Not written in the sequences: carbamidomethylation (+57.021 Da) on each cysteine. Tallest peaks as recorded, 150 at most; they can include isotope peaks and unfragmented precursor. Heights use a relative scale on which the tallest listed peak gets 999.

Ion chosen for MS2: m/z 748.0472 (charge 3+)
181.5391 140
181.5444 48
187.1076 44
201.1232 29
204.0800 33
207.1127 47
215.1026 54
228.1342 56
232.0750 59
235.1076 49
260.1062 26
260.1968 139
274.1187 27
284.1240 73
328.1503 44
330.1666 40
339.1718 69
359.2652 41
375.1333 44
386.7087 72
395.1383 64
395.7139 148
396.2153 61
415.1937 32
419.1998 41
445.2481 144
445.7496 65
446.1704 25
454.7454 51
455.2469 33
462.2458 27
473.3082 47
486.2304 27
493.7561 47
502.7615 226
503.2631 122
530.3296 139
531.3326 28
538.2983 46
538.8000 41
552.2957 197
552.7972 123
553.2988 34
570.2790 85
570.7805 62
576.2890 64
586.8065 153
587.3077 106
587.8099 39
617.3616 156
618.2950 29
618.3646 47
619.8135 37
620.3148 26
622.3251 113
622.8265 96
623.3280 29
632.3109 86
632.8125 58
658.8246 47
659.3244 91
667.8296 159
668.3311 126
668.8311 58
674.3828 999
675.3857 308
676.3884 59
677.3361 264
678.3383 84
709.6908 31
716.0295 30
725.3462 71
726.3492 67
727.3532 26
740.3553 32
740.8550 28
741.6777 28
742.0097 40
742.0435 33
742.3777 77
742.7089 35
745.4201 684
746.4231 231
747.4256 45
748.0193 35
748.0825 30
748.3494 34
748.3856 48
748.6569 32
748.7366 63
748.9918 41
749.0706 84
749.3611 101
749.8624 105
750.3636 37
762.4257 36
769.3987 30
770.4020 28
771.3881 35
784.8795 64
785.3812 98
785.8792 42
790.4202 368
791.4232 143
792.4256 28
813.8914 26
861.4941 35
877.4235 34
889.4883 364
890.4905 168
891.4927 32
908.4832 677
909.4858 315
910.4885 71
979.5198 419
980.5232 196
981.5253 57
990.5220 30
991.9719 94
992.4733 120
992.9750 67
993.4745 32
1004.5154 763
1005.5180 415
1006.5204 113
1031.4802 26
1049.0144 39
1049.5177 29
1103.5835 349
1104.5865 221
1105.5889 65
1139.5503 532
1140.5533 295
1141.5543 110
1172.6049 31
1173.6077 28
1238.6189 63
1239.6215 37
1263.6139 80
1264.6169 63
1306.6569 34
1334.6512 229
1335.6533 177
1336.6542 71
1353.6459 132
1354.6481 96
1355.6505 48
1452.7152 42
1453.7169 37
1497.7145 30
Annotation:
187.1076	internal VD-28
204.0800	internal CA-28
207.1127	internal SF-28
215.1026	internal VD
232.0750	internal CA
235.1076	internal SF
260.1062	internal VC
260.1968	y2
330.1666	b6-18^2+
339.1718	b6^2+
359.2652	y3
375.1333	internal DVC
386.7087	b7-18^2+
395.1383	internal CAY
395.7139	b7^2+
396.2153	b7^2+ isotope
445.2481	b8^2+
445.7496	b8^2+ isotope
446.1704	internal DVCA
454.7454	y9^2+
455.2469	y9^2+ isotope
462.2458	b4
473.3082	y4
493.7561	b9-18^2+
502.7615	b9^2+
503.2631	b9^2+ isotope
530.3296	y5
531.3326	y5 isotope
552.2957	b10^2+
552.7972	b10^2+ isotope
553.2988	b10^2+ 2nd isotope
570.2790	y11^2+
570.7805	y11^2+ isotope
576.2890	b5
617.3616	y6
618.3646	y6 isotope
619.8135	y12^2+
620.3148	y12^2+ isotope
632.3109	b11^2+
632.8125	b11^2+ isotope
658.8246	b12-18^2+
659.3244	b6-18
667.8296	b12^2+
668.3311	b12^2+ isotope
668.8311	b12^2+ 2nd isotope
674.3828	y7
675.3857	y7 isotope
676.3884	y7 2nd isotope
677.3361	b6
678.3383	b6 isotope
740.3553	b13-18^2+
740.8550	b13-18^2+ isotope
742.0435	parent-18^3+
742.3777	parent-17^3+
742.7089	parent-17^3+ isotope
745.4201	y8
746.4231	y8 isotope
747.4256	y8 2nd isotope
762.4257	a7
784.8795	b14^2+
785.3812	b14^2+ isotope
785.8792	b14^2+ 2nd isotope
790.4202	b7
791.4232	b7 isotope
792.4256	b7 2nd isotope
861.4941	a8
889.4883	b8
890.4905	b8 isotope
891.4927	b8 2nd isotope
908.4832	y9
909.4858	y9 isotope
910.4885	y9 2nd isotope
979.5198	y10
980.5232	y10 isotope
981.5253	y10 2nd isotope
991.9719	b19^2+
992.4733	b19^2+ isotope
992.9750	b19^2+ 2nd isotope
993.4745	b19^2+ 3rd isotope
1004.5154	b9
1005.5180	b9 isotope
1006.5204	b9 2nd isotope
1103.5835	b10
1104.5865	b10 isotope
1105.5889	b10 2nd isotope
1139.5503	y11
1140.5533	y11 isotope
1141.5543	y11 2nd isotope
1238.6189	y12
1239.6215	y12 isotope
1263.6139	b11
1264.6169	b11 isotope
1306.6569	a12
1334.6512	b12
1335.6533	b12 isotope
1336.6542	b12 2nd isotope
1353.6459	y13
1354.6481	y13 isotope
1355.6505	y13 2nd isotope
1452.7152	y14
1453.7169	y14 isotope
1497.7145	b13
Putative peptide: RSFANTLVDVCAYAGSGNVLK (confidence 99%)
Modified residues: only the fixed ones | Molecular formula: C97H156N28O31S | Monoisotopic mass: 2241.1212 Da | Precursor mass error: -0.6 ppm | Backbone bonds with an ion: 16 of 20 | Neutral mass: 2241.120 Da | Peptide ends: one end was not made by the enzyme

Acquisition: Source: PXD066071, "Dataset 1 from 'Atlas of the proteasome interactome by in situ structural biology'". The sample material stems from Homo sapiens. Sample conditions: treatment: in situ SDA crosslinking with UV; fraction: SEC fraction 7. The peptides come from proteins digested with trypsin. The spectra were recorded on Orbitrap Eclipse.